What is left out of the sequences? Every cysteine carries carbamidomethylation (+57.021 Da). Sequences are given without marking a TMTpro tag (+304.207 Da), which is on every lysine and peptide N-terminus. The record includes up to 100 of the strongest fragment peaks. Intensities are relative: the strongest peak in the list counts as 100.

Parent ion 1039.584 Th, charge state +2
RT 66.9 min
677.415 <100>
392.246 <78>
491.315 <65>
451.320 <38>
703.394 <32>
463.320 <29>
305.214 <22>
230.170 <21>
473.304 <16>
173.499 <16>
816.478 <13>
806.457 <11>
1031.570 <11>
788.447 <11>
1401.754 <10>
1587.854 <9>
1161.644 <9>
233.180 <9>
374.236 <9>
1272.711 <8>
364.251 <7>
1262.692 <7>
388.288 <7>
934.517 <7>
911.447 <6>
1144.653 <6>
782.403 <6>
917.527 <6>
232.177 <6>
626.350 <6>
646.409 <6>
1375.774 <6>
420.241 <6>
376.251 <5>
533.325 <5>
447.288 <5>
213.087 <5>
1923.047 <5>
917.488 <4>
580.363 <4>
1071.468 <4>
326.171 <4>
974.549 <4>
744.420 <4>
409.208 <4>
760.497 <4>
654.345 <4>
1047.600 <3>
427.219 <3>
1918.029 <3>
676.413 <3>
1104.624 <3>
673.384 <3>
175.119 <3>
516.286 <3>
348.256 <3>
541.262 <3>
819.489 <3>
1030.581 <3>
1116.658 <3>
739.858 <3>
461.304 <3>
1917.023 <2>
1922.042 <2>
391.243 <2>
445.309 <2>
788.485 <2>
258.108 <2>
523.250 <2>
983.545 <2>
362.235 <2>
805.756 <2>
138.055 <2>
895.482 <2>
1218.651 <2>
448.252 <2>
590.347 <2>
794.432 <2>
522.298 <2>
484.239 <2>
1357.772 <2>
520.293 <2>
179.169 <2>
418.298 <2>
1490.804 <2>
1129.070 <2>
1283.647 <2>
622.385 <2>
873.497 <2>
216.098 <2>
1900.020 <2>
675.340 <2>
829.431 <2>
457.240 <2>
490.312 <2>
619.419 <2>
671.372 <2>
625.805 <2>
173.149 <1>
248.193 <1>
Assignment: SVPDLTGGLQEPEK - 99%
Formula: C79[13C]14H154N18[15N]4O30 | Matched intensity: 72% | Organism: Rattus norvegicus
Ions assigned:
y1: 451.320
y2: 580.363
y3: 677.415
y4: 806.457
y5: 934.517
y6: 1047.600
y7: 1104.624
y8: 1161.644
y9: 1262.692
y10: 1375.774
y11: 1490.804
y12: 1587.854
y12++: 794.432
b1: 392.246
b2: 491.315
b4: 703.394
b5: 816.478
b6: 917.527
b7: 974.549
b8: 1031.570
b9: 1144.653
b10: 1272.711
b11: 1401.754
y4-H2O: 788.447
y5-NH3: 917.488
y10-H2O: 1357.772
b2-H2O: 473.304
a1: 364.251
a2: 463.320
a5: 788.485
a9: 1116.658
parent-H2O++: 1030.581
PD internal: 213.087
TGG internal: 216.098
QE internal: 258.108
PDL internal: 326.171
PDLT internal: 427.219
PDLTG internal: 484.239
PDLTGG internal: 541.262
cleaved tag: 305.214

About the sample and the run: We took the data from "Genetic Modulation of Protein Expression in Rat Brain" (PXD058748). This sample is of Rattus norvegicus origin. The sample: material: whole brain. Protein cleavage by trypsin. Instrument and fragmentation method: Orbitrap Fusion, HCD.